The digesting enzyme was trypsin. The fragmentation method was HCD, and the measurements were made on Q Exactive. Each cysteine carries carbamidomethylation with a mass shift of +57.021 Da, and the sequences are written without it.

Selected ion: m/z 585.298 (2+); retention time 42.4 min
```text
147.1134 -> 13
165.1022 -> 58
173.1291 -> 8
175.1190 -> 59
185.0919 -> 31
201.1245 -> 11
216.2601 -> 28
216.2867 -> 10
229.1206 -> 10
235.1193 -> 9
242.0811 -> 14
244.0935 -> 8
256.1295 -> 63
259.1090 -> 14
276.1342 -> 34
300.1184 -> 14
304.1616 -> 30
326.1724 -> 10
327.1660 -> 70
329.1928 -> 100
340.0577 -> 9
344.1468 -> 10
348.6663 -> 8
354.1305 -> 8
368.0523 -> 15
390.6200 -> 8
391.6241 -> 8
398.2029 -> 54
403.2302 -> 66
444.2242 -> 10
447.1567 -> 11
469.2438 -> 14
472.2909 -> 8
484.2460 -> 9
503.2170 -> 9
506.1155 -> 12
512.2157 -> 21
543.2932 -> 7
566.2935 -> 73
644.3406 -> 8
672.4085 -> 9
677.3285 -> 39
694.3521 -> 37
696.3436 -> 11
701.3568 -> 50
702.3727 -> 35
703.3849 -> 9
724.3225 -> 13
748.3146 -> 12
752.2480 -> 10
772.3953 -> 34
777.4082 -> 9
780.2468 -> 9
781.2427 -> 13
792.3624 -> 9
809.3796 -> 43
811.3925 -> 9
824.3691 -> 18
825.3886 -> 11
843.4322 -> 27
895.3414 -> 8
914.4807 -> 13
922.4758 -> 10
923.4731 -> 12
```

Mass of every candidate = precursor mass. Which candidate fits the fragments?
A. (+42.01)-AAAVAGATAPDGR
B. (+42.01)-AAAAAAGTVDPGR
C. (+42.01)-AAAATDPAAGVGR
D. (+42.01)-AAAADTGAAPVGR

Answer: B
Ion matches (b and y): 5 for A, 13 for B, 6 for C and 6 for D.

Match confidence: 0.99
Peak identities: y1 (175.1190), y3 (329.1928), y4 (444.2242), y5 (543.2932), y6 (644.3406), y7 (701.3568), y8 (772.3953), y9 (843.4322), b2 (185.0919), b3 (256.1295), b4 (327.1660), b5 (398.2029), b6 (469.2438), y11-H2O 2+ (484.2460)